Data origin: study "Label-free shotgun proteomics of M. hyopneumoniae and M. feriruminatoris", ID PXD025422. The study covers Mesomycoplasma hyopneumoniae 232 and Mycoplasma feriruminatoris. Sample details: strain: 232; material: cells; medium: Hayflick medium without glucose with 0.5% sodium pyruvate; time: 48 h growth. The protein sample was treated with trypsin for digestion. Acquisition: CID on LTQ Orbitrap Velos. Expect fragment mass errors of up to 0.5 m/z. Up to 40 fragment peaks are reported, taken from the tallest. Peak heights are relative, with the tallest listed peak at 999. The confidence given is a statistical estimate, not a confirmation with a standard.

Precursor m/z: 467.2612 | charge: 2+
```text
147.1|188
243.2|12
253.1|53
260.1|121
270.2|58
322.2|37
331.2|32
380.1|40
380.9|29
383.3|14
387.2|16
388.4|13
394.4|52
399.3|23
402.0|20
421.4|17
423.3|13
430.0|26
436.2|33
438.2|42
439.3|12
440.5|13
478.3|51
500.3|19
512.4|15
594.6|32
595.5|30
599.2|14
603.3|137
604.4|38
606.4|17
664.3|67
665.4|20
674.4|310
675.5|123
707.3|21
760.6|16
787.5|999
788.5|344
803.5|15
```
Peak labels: 147.1: y1, 260.1: y2, 331.2: y3, 478.3: y4, 664.3: y6, 270.2: b2, 399.3: b3, 603.3: b5, 674.4: b6, 787.5: b7, 253.1: b2-NH3, 438.2: b4-H2O, 604.4: b5 13C, 665.4: y6 13C, 675.5: b6 13C, 788.5: b7 13C
Best match: IREGFALQ
Est. probability: 99%
Molecular formula: C42H68N12O12
Monoisotopic mass: 932.5080 Da
Precursor mass error: -0.1 ppm
Matched intensity: 83%
Cleavages seen: 6 of 7
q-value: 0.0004
Protein's organism: Mesomycoplasma hyopneumoniae
Observed mass: 932.508 Da
Order not fixed by the main ion series: I1-R2